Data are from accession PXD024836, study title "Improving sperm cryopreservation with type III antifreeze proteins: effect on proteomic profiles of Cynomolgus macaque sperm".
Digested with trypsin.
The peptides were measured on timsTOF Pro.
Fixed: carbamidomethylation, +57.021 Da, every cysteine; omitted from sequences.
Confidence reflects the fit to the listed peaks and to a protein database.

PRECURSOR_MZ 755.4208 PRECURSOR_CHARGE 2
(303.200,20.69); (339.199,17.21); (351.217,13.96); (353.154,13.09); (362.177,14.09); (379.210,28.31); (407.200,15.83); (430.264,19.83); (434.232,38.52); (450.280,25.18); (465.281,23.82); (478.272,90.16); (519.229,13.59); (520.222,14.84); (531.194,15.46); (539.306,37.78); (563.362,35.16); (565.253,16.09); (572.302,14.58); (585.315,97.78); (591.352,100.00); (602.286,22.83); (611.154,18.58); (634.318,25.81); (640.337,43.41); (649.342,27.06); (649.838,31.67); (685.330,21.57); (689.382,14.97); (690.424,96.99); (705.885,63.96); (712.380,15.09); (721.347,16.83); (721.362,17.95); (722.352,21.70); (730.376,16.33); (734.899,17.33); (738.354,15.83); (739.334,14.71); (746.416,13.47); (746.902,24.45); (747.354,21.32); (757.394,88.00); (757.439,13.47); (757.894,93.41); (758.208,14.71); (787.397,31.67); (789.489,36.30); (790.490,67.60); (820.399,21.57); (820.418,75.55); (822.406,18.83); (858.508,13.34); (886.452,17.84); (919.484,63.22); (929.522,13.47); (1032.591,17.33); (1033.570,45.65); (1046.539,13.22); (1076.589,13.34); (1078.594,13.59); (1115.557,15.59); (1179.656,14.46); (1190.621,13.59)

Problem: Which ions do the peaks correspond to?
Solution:
ion	m/z
y3+	303.200
a4+	450.280
b9-H2O++	465.281
b4+	478.272
a5+	563.362
y11++	585.315
b5+	591.352
y6+	634.318
y12-H2O++	640.337
y12++	649.342
y12++ M+1	649.838
b6+	690.424
y13++	705.885
y7+	721.347
precursor-H2O++	746.416
precursor-NH3++	746.902
b7+	789.489
y8+	820.418
b8-H2O+	858.508
y9+	919.484
b10+	1076.589
b11-NH3+	1190.621

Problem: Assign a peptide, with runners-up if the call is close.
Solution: VLQHLVVSAEMVGK (secure, 99%)

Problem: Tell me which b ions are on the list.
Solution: b4, b5, b6, b7 and b10.